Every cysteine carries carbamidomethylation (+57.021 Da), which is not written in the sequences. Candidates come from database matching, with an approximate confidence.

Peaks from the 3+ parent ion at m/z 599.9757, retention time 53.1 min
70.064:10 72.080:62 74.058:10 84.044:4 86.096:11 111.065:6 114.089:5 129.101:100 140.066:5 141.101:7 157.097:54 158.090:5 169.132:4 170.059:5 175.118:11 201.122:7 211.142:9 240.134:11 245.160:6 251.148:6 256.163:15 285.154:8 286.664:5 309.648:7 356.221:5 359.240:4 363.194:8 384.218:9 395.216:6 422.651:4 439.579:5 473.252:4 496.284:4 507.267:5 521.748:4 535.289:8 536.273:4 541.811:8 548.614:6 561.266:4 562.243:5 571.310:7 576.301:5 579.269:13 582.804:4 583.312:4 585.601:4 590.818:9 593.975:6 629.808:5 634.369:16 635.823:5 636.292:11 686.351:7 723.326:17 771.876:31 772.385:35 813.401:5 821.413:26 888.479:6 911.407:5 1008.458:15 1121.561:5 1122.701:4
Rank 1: GVVGNIHLPSTSGTDSTR, near certain
PTMs: none | Theoretical neutral mass: 1796.9017 Da | Share of listed intensity explained: 64% | Bond coverage: 12 of 17 | Protein match: DUF8070 domain-containing protein (E6P09_09695, A0A4P8P4S8) | Location: 72-89 | Measured neutral mass: 1796.905 Da
Fragment ions: 175.118: y(1) +R; 363.194: y(3) +ST; 579.269: y(5) +TD; 636.292: y(6) +G; 723.326: y(7) +S; 911.407: y(9) +ST; 1008.458: y(10) +P; 1121.561: y(11) +L; 561.266: y(11)++; 629.808: y(12)++ +H; 686.351: y(13)++ +I; 771.876: y(15)++ +GN; 821.413: y(16)++ +V; 157.097: b(2) +GV; 256.163: b(3) +V; 158.090: y(1)-NH3; 562.243: y(5)-NH3; 309.648: y(6)-H2O++; 129.101: a(2); 593.975: precursor-H2O+++; 211.142: LP internal; 251.148: IH internal; 285.154: GNI internal; 70.064: immonium P; 72.080: immonium V; 86.096: immonium L/I

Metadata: The material is from Haloferax mediterranei ATCC 33500. Sample details: strain: R-4 (ATCC 33500); material: membrane fraction (detergent micelles); genotype: wild type; treatment: anaerobic with 50 mM nitrate (denitrifying); time: 6 days anaerobic incubation; medium: 20% salt water with 0.5% yeast extract; extract: Triton X-100 solubilised membrane proteins; method: reversed-phase peptide LC, positive ESI QTOF, Auto MS/MS. For digestion, trypsin was used. Tandem mass spectra were obtained by CID.